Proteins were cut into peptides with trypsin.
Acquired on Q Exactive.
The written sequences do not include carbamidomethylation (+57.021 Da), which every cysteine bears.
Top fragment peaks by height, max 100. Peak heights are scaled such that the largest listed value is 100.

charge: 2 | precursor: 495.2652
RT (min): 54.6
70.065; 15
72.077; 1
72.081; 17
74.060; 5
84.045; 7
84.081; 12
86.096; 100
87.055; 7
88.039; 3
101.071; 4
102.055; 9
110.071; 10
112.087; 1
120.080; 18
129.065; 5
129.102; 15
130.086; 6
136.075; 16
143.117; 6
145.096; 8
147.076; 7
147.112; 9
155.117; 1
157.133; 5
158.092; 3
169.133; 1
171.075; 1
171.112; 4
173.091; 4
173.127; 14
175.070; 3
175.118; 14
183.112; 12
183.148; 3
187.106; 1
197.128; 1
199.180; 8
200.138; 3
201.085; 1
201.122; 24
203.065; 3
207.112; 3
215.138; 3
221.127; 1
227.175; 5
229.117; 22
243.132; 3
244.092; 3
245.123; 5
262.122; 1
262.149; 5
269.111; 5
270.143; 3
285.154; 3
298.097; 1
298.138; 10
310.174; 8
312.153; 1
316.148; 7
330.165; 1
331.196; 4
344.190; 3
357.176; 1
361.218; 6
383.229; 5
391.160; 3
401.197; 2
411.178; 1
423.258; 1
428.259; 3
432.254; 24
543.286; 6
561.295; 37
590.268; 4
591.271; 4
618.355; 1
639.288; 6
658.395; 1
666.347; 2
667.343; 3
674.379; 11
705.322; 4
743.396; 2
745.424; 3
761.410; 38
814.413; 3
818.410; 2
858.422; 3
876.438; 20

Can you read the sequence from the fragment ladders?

Neutral mass 988.516 Da (precursor m/z 495.2652, 2+).

y ions: C-terminus first, starting mass water plus a proton (19.018):
y1 175.118: +156.100 = R
y2 262.149: +87.031 = S
y3 361.218: +99.069 = V
y4 432.254: +71.036 = A
y5 561.295: +129.041 = E
y6 674.379: +113.084 = L/I
y7 761.410: +87.031 = S
y8 876.438: +115.028 = D
MH+ exceeds the last y ion by 113.09, corresponding to L/I

b ladder, starting at 1.007 for a proton, read from the N-terminus:
b2 229.117: +228.110 = a mass that would fit D + L/I, or E + V, or M + P
b3 316.148: +87.031 = S

The spectrum matches LDSLEAVSR, whose calculated mass is 988.519 Da. Caveat: nothing in these steps tells L from I.

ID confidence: 99%
Fragment matches:
72.08,immonium V
84.05,immonium E-H2O
86.10,immonium L/I
88.04,immonium D
102.06,immonium E
112.09,immonium R-NH3
143.12,internal AV-CO
158.09,y1-NH3
171.11,internal AV
173.09,internal EA-CO
175.07,internal DS-CO
175.12,y1
187.11,internal VS
201.09,internal EA
201.12,a2
203.07,internal DS
215.14,internal LE-CO
229.12,b2
243.13,internal LE
245.12,y2-NH3
262.15,y2
298.14,b3-H2O
312.15,internal SLE-H2O
316.15,b3
330.17,internal SLE
344.19,y3-NH3
361.22,y3
432.25,y4
543.29,y5-H2O
561.30,y5
674.38,y6
743.40,y7-H2O
761.41,y7
858.42,y8-H2O
876.44,y8